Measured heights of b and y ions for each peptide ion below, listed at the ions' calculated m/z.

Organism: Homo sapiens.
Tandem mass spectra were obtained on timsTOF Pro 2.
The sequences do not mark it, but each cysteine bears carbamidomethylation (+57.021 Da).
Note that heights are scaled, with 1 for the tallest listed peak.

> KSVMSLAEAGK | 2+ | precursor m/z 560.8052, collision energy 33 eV
	588.335;0.446 = y6
	806.408;1.000 = y8
	846.439;0.366 = b8
	905.476;0.248 = y9
	974.498;0.624 = b10
	992.508;0.733 = y10

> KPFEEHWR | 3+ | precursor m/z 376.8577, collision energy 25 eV
	314.154;0.031 = y4++
	361.198;0.681 = y2
	378.675;0.248 = y5++
	452.209;0.356 = y6++
	498.257;0.548 = y3
	500.735;0.631 = y7++
	502.266;0.204 = b4
	627.300;0.167 = y4
	756.342;1.000 = y5
	903.411;0.839 = y6

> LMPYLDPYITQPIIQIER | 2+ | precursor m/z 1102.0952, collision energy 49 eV
	505.248;0.508 = b4
	545.304;0.633 = y4
	618.332;0.414 = b5
	658.388;0.531 = y5
	733.359;1.000 = b6
	868.525;0.469 = y7
	993.475;0.391 = b8
	996.584;0.383 = y8
	1097.631;0.273 = y9
	1106.559;0.273 = b9
	1207.607;0.492 = b10
	1373.779;0.148 = y11
	1470.832;0.312 = y12

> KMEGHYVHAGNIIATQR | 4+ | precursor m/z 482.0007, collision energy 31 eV
	404.225;0.624 = y3
	475.262;1.000 = y4
	491.732;0.575 = b8++
	527.250;0.539 = b9++
	555.761;0.631 = b10++
	583.266;0.681 = b5
	588.346;0.646 = y5
	612.783;0.646 = b11++
	669.325;0.709 = b12++
	746.329;0.638 = b6
	845.397;0.688 = b7
	872.495;0.397 = y8
	982.456;0.489 = b8

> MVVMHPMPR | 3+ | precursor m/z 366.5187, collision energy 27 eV
	231.116;0.258 = b2
	272.172;0.306 = y2
	319.166;0.227 = y5++
	384.686;0.159 = y6++
	403.212;0.184 = y3
	483.754;0.088 = y8++
	500.265;1.000 = y4
	637.324;0.544 = y5
	768.364;0.519 = y6
	867.433;0.201 = y7

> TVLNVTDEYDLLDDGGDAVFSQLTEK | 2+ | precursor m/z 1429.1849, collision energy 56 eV
	527.319;1.000 = b5
	705.378;0.787 = y6
	852.446;0.910 = y7
	1137.579;0.730 = y10
	1251.622;0.809 = y12
	1376.694;0.663 = b12

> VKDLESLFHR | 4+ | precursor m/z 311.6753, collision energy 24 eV
	312.178;0.556 = y2
	343.198;0.795 = b3
	459.246;0.701 = y3
	572.330;0.573 = y4
	659.362;0.436 = y5
	788.405;1.000 = y6

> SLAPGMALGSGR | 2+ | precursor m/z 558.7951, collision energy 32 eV
	376.194;0.599 = y4
	489.278;0.450 = y5
	560.315;0.417 = y6
	628.312;0.428 = b7
	691.356;0.494 = y7
	741.396;0.566 = b8
	748.377;1.000 = y8
	845.430;0.989 = y9
	916.467;0.505 = y10
	1029.551;0.236 = y11

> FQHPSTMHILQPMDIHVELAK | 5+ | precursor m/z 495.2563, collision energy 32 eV
	331.234;0.589 = y3
	405.248;0.565 = y7++
	413.193;0.494 = b3
	460.277;0.613 = y4
	483.716;0.863 = b8++
	510.246;0.381 = b4
	559.345;0.560 = y5
	596.800;0.905 = b10++
	597.278;0.351 = b5
	696.404;0.589 = y6
	698.326;0.357 = b6
	809.488;0.375 = y7
	829.366;1.000 = b7
	832.390;0.399 = b14++
	924.515;0.333 = y8
	966.425;0.369 = b8
	1055.555;0.423 = y9
	1152.608;0.327 = y10

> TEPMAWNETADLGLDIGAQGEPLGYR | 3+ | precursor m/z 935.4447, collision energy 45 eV
	231.098;0.628 = b2
	338.182;0.433 = y2
	395.204;0.457 = y3
	508.288;0.445 = y4
	530.228;0.433 = b5
	580.807;0.567 = y11++
	605.341;0.982 = y5
	638.320;0.585 = y12++
	716.307;0.512 = b6
	723.373;1.000 = y14++
	734.383;0.591 = y6
	779.915;0.378 = y15++
	791.405;0.750 = y7
	830.350;0.354 = b7
	837.428;0.555 = y16++
	919.463;0.738 = y8
	959.393;0.360 = b8
	990.500;0.366 = y9
	1047.522;0.488 = y10
	1060.440;0.311 = b9
	1131.478;0.067 = b10
	1138.053;0.055 = y21++
	1160.606;0.695 = y11
	1246.505;0.342 = b11
	1275.633;0.366 = y12
	1359.589;0.305 = b12
	1388.717;0.213 = y13
	1416.610;0.122 = b13
	1445.738;0.146 = y14
	1644.721;0.171 = b15